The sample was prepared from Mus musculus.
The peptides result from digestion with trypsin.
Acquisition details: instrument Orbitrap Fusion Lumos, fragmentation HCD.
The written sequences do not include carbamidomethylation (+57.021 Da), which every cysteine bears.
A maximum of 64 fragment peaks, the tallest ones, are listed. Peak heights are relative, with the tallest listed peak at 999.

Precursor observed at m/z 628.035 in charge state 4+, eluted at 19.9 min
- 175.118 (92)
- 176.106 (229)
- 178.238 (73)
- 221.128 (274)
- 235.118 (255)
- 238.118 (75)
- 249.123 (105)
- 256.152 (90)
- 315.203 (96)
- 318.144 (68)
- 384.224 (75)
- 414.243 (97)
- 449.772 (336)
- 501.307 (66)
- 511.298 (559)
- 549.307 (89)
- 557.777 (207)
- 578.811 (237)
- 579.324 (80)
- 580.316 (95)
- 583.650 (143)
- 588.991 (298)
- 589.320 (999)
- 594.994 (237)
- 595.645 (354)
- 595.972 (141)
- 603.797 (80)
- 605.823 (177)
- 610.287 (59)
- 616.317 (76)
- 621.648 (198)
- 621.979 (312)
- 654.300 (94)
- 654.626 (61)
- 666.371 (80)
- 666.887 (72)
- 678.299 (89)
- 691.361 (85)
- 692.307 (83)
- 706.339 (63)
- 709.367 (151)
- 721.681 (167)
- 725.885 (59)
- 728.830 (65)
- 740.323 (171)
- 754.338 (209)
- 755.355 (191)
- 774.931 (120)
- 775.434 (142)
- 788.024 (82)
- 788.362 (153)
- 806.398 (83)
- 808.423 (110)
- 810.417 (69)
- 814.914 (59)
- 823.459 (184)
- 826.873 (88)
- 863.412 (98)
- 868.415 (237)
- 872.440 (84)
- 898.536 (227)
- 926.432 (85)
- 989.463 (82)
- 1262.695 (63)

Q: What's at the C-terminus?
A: Arginine, written R.

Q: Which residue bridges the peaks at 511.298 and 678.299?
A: A residue mass of 166.998, that of serine (S) with phosphorylation, matches the observed gap of 167.001.

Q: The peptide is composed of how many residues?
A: 22 residues.

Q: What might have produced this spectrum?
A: FTSVNHDAKEECGKVES[Phospho]PPAAR, 0.99

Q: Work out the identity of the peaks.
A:
- 175.118: y1
- 414.243: y4
- 511.298: y5
- 256.152: y5²⁺
- 678.299: y6
- 654.300: y17³⁺
- 692.307: y18³⁺
- 754.338: y20³⁺
- 788.024: y21³⁺
- 249.123: b2
- 580.316: y6-H3PO4
- 709.367: y7-H3PO4
- 808.423: y8-H3PO4
- 706.339: y13-H3PO4²⁺
- 863.412: y16-H3PO4²⁺
- 318.144: b3-H2O
- 221.128: a2
- 788.362: y21³⁺ iso1

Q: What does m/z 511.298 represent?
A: m/z 511.298 is y5: the last 5 residues (PPAAR), charge 1+.

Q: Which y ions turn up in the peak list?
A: y1, y4, y5, y6, y17, y18, y20 and y21.